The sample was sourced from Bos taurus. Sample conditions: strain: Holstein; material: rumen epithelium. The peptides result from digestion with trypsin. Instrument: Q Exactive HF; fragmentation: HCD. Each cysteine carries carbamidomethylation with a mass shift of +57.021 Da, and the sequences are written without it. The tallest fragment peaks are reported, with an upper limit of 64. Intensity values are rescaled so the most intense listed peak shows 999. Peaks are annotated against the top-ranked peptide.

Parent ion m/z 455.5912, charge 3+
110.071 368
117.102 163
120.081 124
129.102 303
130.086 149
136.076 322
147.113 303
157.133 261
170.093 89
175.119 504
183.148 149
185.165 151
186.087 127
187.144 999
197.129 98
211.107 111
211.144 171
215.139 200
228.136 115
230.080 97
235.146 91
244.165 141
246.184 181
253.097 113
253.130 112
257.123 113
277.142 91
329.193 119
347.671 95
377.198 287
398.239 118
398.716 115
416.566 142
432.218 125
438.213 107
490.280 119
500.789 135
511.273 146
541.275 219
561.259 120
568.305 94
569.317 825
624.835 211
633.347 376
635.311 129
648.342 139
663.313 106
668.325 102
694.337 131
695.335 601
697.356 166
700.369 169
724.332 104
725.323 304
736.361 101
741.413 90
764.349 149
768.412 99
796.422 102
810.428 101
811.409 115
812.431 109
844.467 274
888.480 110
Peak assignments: 175.119 [y1 +R] | 377.198 [y3 +MA] | 490.280 [y4 +I] | 844.467 [y8] | 500.789 [y9^2 +R] | 569.317 [y10^2 +H] | 633.347 [y11^2 +Q] | 228.136 [b2 +VQ] | 624.835 [y11-NH3^2] | 211.107 [b2-NH3] | 110.071 [imm. H]
Sequences that fit:
* VQHRPSGLIMAR, 0.99
PTMs: none
Elemental formula: C58H101N21O15S
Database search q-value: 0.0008
Observed mass: 1363.752 Da